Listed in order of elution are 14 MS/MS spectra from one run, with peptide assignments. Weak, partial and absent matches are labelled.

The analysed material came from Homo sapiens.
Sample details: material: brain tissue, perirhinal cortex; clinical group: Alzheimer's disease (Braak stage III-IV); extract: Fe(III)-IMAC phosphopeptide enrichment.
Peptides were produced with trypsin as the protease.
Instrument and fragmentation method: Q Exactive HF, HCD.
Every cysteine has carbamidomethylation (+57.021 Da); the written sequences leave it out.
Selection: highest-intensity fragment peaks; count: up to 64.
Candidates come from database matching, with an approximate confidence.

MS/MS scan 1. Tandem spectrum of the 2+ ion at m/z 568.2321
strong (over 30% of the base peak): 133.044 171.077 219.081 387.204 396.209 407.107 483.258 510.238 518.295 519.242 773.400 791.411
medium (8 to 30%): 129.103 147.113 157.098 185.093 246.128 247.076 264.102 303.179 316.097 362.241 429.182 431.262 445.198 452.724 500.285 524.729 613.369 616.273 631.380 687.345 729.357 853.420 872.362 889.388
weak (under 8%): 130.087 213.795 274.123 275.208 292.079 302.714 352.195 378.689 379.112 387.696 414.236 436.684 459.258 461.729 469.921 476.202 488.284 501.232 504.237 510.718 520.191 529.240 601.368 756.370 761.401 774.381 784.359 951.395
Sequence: DMCLSS(+79.97)SKK
Estimated confidence: 0.95
Competing matches: none in contention
Monoisotopic mass: 1134.4450 Da
Peak labels: y1-H2O = 129.103 | y1-NH3 = 130.087 | imm. C(cam) = 133.044 | y1 = 147.113 | a2 = 219.081 | int. CL-CO = 246.128 | b2 = 247.076 | int. CL = 274.123 | y2 = 275.208 | int. MC = 292.079 | y3 = 362.241 | a3 = 379.112 | y7-H3PO4++ = 396.209 | b3 = 407.107 | y4-H3PO4 = 431.262 | y7-NH3++ = 436.684 | y7++ = 445.198 | y8-H3PO4++ = 461.729 | y8++ = 510.718 | y5-H3PO4 = 518.295 | precursor-H3PO4++ = 519.242 | b4 = 520.191 | y4 = 529.240 | y5 = 616.273 | y6-H3PO4 = 631.380 | y6 = 729.357 | y7-H3PO4 = 791.411 | y7-NH3 = 872.362 | y7 = 889.388

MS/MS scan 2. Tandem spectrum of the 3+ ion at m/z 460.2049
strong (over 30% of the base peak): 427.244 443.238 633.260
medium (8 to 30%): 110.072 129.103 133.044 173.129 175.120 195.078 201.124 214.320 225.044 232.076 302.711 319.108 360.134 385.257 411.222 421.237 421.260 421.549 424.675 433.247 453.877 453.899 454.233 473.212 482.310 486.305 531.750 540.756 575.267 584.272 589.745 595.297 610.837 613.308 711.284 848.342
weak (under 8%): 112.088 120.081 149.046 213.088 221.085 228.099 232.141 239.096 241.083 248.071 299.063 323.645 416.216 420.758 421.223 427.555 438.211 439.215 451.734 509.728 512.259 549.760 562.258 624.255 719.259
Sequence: LSCAVHTS(+79.97)PGGGR
Estimated confidence: 0.98
Competing matches: none in contention
Monoisotopic mass: 1377.5860 Da
Peak labels: imm. H = 110.072 | imm. R-NH3 = 112.088 | imm. C(cam) = 133.044 | a2 = 173.129 | y1 = 175.120 | b2 = 201.124 | y2 = 232.141 | int. SCA = 319.108 | y8++ = 424.675 | y5 = 443.238 | y10++ = 509.728 | y6-H3PO4 = 512.259 | y11-H3PO4++ = 540.756 | y12-H3PO4++ = 584.272 | y11++ = 589.745 | y7-H3PO4 = 613.308 | y12-H2O++ = 624.255 | y12++ = 633.260 | y7 = 711.284 | y8 = 848.342

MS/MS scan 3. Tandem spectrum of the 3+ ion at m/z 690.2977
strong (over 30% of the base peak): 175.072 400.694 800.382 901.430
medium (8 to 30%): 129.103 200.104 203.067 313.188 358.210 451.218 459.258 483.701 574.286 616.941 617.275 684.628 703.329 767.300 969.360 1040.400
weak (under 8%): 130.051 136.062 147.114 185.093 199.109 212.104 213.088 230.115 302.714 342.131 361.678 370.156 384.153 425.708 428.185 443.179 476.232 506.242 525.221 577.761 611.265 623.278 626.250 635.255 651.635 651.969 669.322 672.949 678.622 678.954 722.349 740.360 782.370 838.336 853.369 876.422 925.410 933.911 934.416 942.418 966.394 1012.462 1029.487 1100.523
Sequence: DSPSKSS(+79.97)AEAQTPEDTPNK
Estimated confidence: 0.40
Competing matches: DSPSKS(+79.97)SAEAQTPEDTPNK (0.30); DSPS(+79.97)KSSAEAQTPEDTPNK (0.25)
Too few site-determining ions to place the modification firmly.
Peak labels (first sequence): y1-H2O = 129.103 | y1 = 147.114 | a2 = 175.072 | int. SP = 185.093 | int. TP = 199.109 | int. AQ = 200.104 | b2 = 203.067 | int. PN = 212.104 | int. QT = 230.115 | int. PSK = 313.188 | int. PED = 342.131 | y3 = 358.210 | y7++ = 400.694 | int. TPED = 443.179 | y8++ = 451.218 | y4 = 459.258 | y9-H2O++ = 506.242 | y5 = 574.286 | b12-H2O++ = 626.250 | b12++ = 635.255 | precursor-NH3+++ = 684.628 | y6 = 703.329 | y7-H2O = 782.370 | y7 = 800.382 | y8 = 901.430 | y17++ = 933.911 | y17++ isotope = 934.416 | b10-H3PO4 = 942.418 | b9 = 969.360 | y9-NH3 = 1012.462 | y9 = 1029.487 | b10 = 1040.400 | y10 = 1100.523

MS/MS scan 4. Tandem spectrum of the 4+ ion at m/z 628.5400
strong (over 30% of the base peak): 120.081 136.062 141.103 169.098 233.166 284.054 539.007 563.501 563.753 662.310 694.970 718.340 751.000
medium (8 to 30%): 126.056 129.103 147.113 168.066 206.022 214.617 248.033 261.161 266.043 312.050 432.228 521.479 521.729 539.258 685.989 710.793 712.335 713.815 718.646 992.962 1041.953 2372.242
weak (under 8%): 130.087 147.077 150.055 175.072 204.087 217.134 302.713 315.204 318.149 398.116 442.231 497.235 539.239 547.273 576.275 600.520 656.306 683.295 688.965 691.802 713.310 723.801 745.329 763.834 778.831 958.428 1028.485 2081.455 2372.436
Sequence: LFPAPSEKS(+79.97)HEETDSTKEEAAK
Estimated confidence: 0.35
Competing matches: LFPAPSEKSHEET(+79.97)DSTKEEAAK (0.30); LFPAPS(+79.97)EKSHEETDSTKEEAAK (0.20)
Too few site-determining ions to place the modification firmly.
Peak labels (first sequence): imm. F = 120.081 | y1-H2O = 129.103 | y1-NH3 = 130.087 | y1 = 147.113 | a2 = 233.166 | b2 = 261.161 | y8++ = 432.228 | int. PSEK = 442.231 | y19++++ = 539.239 | y5 = 547.273 | y20++++ = 563.501 | y20++++ isotope = 563.753 | y18+++ = 694.970 | y19+++ = 718.646 | y20+++ = 751.000 | y18-H3PO4++ = 992.962 | y19-H3PO4++ = 1028.485 | y18++ = 1041.953

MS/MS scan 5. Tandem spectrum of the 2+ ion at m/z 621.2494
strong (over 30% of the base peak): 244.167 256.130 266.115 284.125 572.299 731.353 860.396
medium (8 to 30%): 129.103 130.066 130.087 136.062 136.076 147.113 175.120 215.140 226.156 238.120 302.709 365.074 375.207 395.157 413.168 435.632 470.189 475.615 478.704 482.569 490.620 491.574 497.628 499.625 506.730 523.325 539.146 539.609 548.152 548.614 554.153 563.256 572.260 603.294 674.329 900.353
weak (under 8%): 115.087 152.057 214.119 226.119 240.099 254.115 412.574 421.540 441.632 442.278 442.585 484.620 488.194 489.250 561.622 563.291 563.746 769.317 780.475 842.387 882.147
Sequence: (+42.01)-AS(+79.97)TEGANNMPK
Estimated confidence: 0.85
Competing matches: (+42.01)-AST(+79.97)EGANNMPK (0.10)
Too few site-determining ions to place the modification firmly.
Monoisotopic mass: 1240.4795 Da
Peak labels (first sequence): y1-H2O = 129.103 | y1-NH3 = 130.087 | y1 = 147.113 | y2-H2O = 226.156 | y2 = 244.167 | b3-H3PO4 = 284.125 | y3 = 375.207 | b4-H3PO4 = 413.168 | b5-H3PO4 = 470.189 | y4 = 489.250 | precursor-H3PO4++ = 572.260 | y5 = 603.294 | y6 = 674.329 | y7 = 731.353 | b8-H3PO4 = 769.317 | y8-H2O = 842.387 | y8 = 860.396 | b9-H3PO4 = 900.353

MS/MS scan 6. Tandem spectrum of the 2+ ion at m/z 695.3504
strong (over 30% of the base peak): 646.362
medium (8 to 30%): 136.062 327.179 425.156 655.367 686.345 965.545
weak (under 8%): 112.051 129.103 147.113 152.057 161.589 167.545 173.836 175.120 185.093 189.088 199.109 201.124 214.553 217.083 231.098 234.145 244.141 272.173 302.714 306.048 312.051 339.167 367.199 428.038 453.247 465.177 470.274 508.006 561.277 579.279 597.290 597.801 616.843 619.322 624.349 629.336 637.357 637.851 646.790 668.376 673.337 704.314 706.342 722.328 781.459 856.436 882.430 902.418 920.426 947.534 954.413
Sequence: SRT(+79.97)PSLPTPPTR
Estimated confidence: 0.98
Competing matches: none in contention
Monoisotopic mass: 1388.6813 Da
Peak labels: y1 = 175.120 | int. PS = 185.093 | int. PT = 199.109 | int. SL = 201.124 | b2 = 244.141 | b3-H3PO4 = 327.179 | b3 = 425.156 | y4-NH3 = 453.247 | y4 = 470.274 | b6-H3PO4 = 624.349 | precursor-H3PO4++ = 646.362 | y6 = 668.376 | precursor-H2O++ = 686.345 | b6-H2O = 704.314 | b6 = 722.328 | y7 = 781.459 | b8-H2O = 902.418 | b8 = 920.426 | y9-H2O = 947.534 | y9 = 965.545

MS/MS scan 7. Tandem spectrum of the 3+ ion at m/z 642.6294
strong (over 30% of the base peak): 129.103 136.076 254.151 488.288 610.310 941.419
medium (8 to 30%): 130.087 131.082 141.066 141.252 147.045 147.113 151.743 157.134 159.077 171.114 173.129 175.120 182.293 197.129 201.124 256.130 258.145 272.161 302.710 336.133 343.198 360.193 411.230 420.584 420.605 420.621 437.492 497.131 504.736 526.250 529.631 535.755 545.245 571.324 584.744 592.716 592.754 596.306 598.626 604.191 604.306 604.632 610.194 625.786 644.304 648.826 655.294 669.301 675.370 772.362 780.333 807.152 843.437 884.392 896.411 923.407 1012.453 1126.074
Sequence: ASIANSDGPTAGSQT(+79.97)PPFK
Estimated confidence: 0.99
Competing matches: none in contention
Monoisotopic mass: 1924.8568 Da
Peak labels: y1-H2O = 129.103 | y1-NH3 = 130.087 | a2 = 131.082 | b2-H2O = 141.066 | y1 = 147.113 | b2 = 159.077 | b3-H2O = 254.151 | int. GPT = 256.130 | b3 = 272.161 | b4 = 343.198 | y4 = 488.288 | y5-H3PO4 = 571.324 | y5 = 669.301 | y6-NH3 = 780.333 | y8-H3PO4 = 843.437 | y7 = 884.392 | b10-H2O = 896.411 | y8-H2O = 923.407 | y8 = 941.419 | y9 = 1012.453

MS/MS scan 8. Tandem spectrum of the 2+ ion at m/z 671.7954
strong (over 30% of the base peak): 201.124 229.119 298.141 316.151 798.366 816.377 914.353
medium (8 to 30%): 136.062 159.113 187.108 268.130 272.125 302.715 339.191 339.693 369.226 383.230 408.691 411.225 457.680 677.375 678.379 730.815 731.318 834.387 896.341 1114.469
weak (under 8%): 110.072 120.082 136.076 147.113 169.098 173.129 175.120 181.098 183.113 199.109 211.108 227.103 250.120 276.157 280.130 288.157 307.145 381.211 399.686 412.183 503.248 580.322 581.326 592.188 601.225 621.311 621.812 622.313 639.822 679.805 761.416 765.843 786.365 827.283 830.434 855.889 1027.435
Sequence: DLSIPTDASS(+79.97)EK
Estimated confidence: 0.65
Competing matches: DLSIPTDAS(+79.97)SEK (0.30)
Too few site-determining ions to place the modification firmly.
Peak labels (first sequence): y1 = 147.113 | int. PT-H2O = 181.098 | int. PT = 199.109 | a2 = 201.124 | b2-H2O = 211.108 | b2 = 229.119 | y2 = 276.157 | a3 = 288.157 | b3-H2O = 298.141 | b3 = 316.151 | y8-H3PO4++ = 408.691 | b4-H2O = 411.225 | y8++ = 457.680 | y5-H3PO4 = 503.248 | y5 = 601.225 | y8-H3PO4 = 816.377 | y8-H2O = 896.341 | y8 = 914.353 | y9 = 1027.435 | y10 = 1114.469

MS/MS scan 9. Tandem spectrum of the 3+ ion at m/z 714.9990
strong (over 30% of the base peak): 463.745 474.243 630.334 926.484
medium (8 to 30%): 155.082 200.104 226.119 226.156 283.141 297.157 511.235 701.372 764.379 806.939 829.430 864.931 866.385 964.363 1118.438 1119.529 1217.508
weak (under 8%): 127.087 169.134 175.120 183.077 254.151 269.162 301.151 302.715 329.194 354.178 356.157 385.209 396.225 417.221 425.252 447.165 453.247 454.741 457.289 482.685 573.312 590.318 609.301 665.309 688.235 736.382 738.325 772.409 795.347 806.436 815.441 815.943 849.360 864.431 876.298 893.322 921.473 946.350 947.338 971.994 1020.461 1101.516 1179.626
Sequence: QSGT(+79.97)PPGMGAPGVPGAAGVGGAGGR
Estimated confidence: 0.80
Competing matches: QS(+79.97)GTPPGMGAPGVPGAAGVGGAGGR (0.15)
Too few site-determining ions to place the modification firmly.
Peak labels (first sequence): int. PG-CO = 127.087 | int. PG = 155.082 | y1 = 175.120 | int. GAA = 200.104 | int. GAP = 226.119 | int. PGV = 254.151 | int. GAPG = 283.141 | int. PGAA = 297.157 | int. PGAAG = 354.178 | b4-H3PO4 = 356.157 | y5 = 417.221 | int. PGAAGV = 453.247 | y12++ = 463.745 | y6 = 474.243 | int. PPGMGA = 511.235 | y7 = 573.312 | y15++ = 590.318 | y8 = 630.334 | b7-NH3 = 688.235 | y9 = 701.372 | b8-H3PO4 = 738.325 | y10 = 772.409 | b9-H3PO4 = 795.347 | y11 = 829.430 | b10-H3PO4 = 866.385 | b9-NH3 = 876.298 | b9 = 893.322 | y12 = 926.484 | b10-H2O = 946.350 | b10-NH3 = 947.338 | b10 = 964.363 | b12-H3PO4 = 1020.461 | b12 = 1118.438 | b13-H3PO4 = 1119.529 | y15 = 1179.626 | b13 = 1217.508

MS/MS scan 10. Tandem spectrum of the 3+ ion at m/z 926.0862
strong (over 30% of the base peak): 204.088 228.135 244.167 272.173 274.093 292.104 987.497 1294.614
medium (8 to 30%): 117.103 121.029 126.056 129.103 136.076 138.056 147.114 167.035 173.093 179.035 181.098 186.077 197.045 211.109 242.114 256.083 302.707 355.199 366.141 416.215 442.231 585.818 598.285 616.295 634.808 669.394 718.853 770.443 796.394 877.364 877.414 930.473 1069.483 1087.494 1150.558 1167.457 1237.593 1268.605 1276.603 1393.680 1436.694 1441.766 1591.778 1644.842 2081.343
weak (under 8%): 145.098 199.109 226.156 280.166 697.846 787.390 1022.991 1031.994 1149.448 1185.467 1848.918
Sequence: TASISSS(+79.97)PSEGTPTVGSYGCTPQSLPK
Estimated confidence: 0.50
Competing matches: TAS(+79.97)ISSSPSEGTPTVGSYGCTPQSLPK (0.20); TASISS(+79.97)SPSEGTPTVGSYGCTPQSLPK (0.10); TASIS(+79.97)SSPSEGTPTVGSYGCTPQSLPK (0.10)
Too few site-determining ions to place the modification firmly.
Peak labels (first sequence): y1-H2O = 129.103 | imm. Y = 136.076 | a2 = 145.098 | y1 = 147.114 | b2 = 173.093 | int. TP-H2O = 181.098 | int. TP = 199.109 | y2-H2O = 226.156 | b3-H2O = 242.114 | y2 = 244.167 | b4-H2O = 355.199 | b5-H2O = 442.231 | b7-H3PO4 = 616.295 | y6 = 669.394 | y7 = 770.443 | y15-H2O++ = 787.390 | y15++ = 796.394 | y8 = 930.473 | y9 = 987.497 | y20-H2O++ = 1022.991 | y20++ = 1031.994 | b12-H3PO4 = 1087.494 | y10 = 1150.558 | b12-H2O = 1167.457 | b12 = 1185.467 | y11 = 1237.593 | y12-H2O = 1276.603 | y12 = 1294.614 | y13 = 1393.680 | y15 = 1591.778

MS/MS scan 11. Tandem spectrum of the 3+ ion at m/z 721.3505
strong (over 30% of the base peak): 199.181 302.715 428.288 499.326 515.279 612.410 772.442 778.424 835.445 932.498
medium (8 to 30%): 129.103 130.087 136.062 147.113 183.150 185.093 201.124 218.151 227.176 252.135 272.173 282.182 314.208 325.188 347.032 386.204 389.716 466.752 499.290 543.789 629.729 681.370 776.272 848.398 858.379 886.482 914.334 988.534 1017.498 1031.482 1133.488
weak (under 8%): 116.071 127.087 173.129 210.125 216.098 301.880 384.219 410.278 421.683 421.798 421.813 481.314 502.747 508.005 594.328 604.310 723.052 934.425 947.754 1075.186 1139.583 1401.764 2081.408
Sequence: LPNLSS(+79.97)PSAEGPPGPPSGPAPR
Estimated confidence: 0.65
Competing matches: LPNLS(+79.97)SPSAEGPPGPPSGPAPR (0.20); LPNLSSPS(+79.97)AEGPPGPPSGPAPR (0.05)
Too few site-determining ions to place the modification firmly.
Peak labels (first sequence): a2 = 183.150 | int. GPP = 252.135 | y2 = 272.173 | b3 = 325.188 | y8++ = 389.716 | y10++ = 466.752 | y11++ = 515.279 | y12++ = 543.789 | b6-H3PO4 = 594.328 | y7 = 681.370 | y8 = 778.424 | y9 = 835.445 | b8-H2O = 858.379 | y10 = 932.498 | b11 = 1133.488

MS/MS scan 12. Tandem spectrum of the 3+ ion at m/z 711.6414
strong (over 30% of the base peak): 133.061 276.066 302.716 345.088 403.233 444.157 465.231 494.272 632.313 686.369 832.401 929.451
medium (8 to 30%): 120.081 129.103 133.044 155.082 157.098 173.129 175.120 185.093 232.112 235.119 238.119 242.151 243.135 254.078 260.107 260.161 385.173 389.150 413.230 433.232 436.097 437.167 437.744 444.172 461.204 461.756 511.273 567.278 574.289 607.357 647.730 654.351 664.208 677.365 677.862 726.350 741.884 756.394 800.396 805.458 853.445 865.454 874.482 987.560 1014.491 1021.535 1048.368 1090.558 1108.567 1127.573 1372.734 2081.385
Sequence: DCCVEPGTELS(+79.97)PTLPHQL
Estimated confidence: 0.99
Competing matches: none in contention
Monoisotopic mass: 2131.8956 Da
Peak labels: imm. C(cam) = 133.044 | y2-H2O = 242.151 | y2-NH3 = 243.135 | y2 = 260.161 | b2 = 276.066 | int. EPGT = 385.173 | int. CVE = 389.150 | y7++ = 403.233 | b3 = 436.097 | y8-H3PO4++ = 437.744 | y4 = 494.272 | y5 = 607.357 | b5 = 664.208 | y13-H3PO4++ = 686.369 | y13-H2O++ = 726.350 | y7 = 805.458 | y8-H3PO4 = 874.482 | y9-H3PO4 = 987.560 | b9 = 1048.368

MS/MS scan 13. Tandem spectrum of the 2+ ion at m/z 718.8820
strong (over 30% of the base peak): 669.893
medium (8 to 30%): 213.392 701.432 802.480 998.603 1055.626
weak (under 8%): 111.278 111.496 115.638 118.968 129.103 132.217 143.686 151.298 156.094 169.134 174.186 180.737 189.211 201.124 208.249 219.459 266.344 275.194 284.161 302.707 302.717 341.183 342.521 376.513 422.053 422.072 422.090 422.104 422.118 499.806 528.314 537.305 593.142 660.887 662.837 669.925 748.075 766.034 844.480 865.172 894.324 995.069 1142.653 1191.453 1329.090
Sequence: T(+79.97)LSGPVTGLLATAR
Estimated confidence: 0.90
Competing matches: none in contention
Monoisotopic mass: 1435.7436 Da
Peak labels: int. LS = 201.124 | b3-H3PO4 = 284.161 | b4-H3PO4 = 341.183 | y10++ = 499.806 | y11++ = 528.314 | b6-H3PO4 = 537.305 | precursor-H3PO4++ = 669.893 | y7 = 701.432 | y8 = 802.480 | y10 = 998.603 | y11 = 1055.626 | y12 = 1142.653

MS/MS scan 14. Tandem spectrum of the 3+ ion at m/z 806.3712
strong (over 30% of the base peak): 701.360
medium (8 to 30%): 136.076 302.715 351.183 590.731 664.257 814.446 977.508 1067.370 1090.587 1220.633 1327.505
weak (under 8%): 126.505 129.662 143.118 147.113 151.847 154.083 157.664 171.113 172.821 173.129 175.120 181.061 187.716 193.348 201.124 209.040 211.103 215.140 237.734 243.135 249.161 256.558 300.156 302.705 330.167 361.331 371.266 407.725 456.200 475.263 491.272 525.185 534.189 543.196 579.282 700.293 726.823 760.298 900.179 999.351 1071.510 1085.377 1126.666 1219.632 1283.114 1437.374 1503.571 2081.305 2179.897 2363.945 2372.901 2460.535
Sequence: QNSATES(+79.97)AESIEIYIPEAQTR
Estimated confidence: 0.30
Competing matches: QNS(+79.97)ATESAESIEIYIPEAQTR (0.30); QNSAT(+79.97)ESAESIEIYIPEAQTR (0.25)
Too few site-determining ions to place the modification firmly.
Peak labels (first sequence): imm. Y = 136.076 | int. SI-CO = 173.129 | y1 = 175.120 | int. SI = 201.124 | int. IE-CO = 215.140 | int. IE = 243.135 | int. ESI = 330.167 | y6++ = 351.183 | y7++ = 407.725 | y4 = 475.263 | b7-H3PO4 = 700.293 | y6 = 701.360 | y7 = 814.446 | y8 = 977.508 | b10-H2O = 1067.370 | b10 = 1085.377 | y9 = 1090.587 | y10 = 1219.632 | y10 isotope = 1220.633 | b12 = 1327.505